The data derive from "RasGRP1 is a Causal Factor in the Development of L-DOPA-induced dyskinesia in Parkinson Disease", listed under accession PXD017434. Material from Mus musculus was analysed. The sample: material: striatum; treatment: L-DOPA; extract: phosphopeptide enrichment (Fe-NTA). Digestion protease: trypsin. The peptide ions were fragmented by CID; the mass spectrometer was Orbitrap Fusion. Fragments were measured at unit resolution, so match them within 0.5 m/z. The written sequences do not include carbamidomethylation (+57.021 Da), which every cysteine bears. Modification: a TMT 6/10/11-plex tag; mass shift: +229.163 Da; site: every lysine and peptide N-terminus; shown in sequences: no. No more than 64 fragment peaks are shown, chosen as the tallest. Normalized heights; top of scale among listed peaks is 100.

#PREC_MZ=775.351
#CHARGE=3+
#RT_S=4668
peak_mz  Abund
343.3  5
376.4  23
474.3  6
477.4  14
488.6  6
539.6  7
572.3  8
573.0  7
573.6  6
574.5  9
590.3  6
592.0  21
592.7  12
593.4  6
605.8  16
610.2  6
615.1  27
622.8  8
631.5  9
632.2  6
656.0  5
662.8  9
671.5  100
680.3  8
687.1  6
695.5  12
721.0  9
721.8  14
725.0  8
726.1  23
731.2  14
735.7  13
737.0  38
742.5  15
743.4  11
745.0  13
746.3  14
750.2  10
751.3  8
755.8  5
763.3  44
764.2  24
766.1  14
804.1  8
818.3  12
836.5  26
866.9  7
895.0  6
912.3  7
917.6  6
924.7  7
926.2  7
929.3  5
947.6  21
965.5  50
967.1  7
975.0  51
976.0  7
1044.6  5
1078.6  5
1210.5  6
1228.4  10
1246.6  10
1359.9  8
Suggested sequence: ES[Phospho]SESTNTTIEDEDTK [45%]; or ESS[Phospho]ESTNTTIEDEDTK [35%]; or ESSES[Phospho]TNTTIEDEDTK [15%]; or ESSEST[Phospho]NTTIEDEDTK [5%]
Positional isomers that this scan does not fully resolve.
Ion assignments (top candidate):
b10-H2O++	671.5
b15++	975.0
y6	965.5
b9-H2O++	615.1
y5	836.5
y1	376.4
y6-H2O	947.6
b4	742.5
y2	477.4
b11++	745.0
y3	592.7
b9	1246.6
b10-H3PO4++	631.5
y3-H2O	574.5
b10++	680.3
b10	1359.9
b14++	924.7
b13++	866.9
b15-H3PO4++	926.2
b8++	573.6
y8++	590.3
b7	1044.6
y7	1078.6